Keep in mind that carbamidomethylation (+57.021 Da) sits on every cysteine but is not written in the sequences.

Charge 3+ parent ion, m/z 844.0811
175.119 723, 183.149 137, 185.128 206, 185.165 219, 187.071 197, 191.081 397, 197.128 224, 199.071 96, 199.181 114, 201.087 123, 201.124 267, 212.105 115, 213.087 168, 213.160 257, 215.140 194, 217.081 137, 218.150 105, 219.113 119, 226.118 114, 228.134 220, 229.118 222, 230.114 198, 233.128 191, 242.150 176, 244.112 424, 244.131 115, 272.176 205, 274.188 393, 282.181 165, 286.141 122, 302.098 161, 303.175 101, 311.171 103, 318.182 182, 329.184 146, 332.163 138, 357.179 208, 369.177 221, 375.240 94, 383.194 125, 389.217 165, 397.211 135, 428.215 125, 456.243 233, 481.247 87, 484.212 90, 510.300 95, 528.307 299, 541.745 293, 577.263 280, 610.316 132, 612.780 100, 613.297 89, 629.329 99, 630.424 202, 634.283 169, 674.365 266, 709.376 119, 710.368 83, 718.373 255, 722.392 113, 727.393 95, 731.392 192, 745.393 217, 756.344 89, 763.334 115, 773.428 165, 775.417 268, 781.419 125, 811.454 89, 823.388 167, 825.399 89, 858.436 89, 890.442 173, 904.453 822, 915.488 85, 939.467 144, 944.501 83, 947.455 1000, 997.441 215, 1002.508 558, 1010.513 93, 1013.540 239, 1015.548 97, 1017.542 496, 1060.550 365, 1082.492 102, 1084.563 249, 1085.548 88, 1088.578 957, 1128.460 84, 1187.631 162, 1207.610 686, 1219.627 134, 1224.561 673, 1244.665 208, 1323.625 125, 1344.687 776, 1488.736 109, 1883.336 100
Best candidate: SALEHSGVDADAAVFIGDTVWDVR
Match confidence: 98%
Modifications: none
Calculated mass: 2529.2136 Da
Share of listed intensity explained: 31%
Backbone bonds with an ion: 12 of 23
Species: Streptomyces rimosus
Neutral mass: 2529.221 Da
Stretches of unproven order: S1-D11, V20-W21
Peak annotations:
mz,ion
947.455,y8
175.119,y1
1207.610,y10
1224.561,b13
274.188,y2
1060.550,y9
541.745,b11 2+
577.263,b12 2+
775.417,y6
674.365,y5
357.179,internal DAAV
318.182,internal AVF
242.150,internal AAV
890.442,y7
389.217,y3
302.098,internal DAD
383.194,b4-H2O
1323.625,b14
286.141,internal VDA
244.131,internal SGV
226.118,internal SGV-H2O
1082.492,b11
612.780,b13 2+

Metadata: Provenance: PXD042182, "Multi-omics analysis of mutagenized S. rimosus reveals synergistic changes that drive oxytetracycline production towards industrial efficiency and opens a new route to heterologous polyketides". The material is from Streptomyces rimosus subsp. rimosus. The protease used was trypsin. Source instrument: Q Exactive HF. Where isotope peaks gave a fragment's charge, it was converted to its singly charged m/z.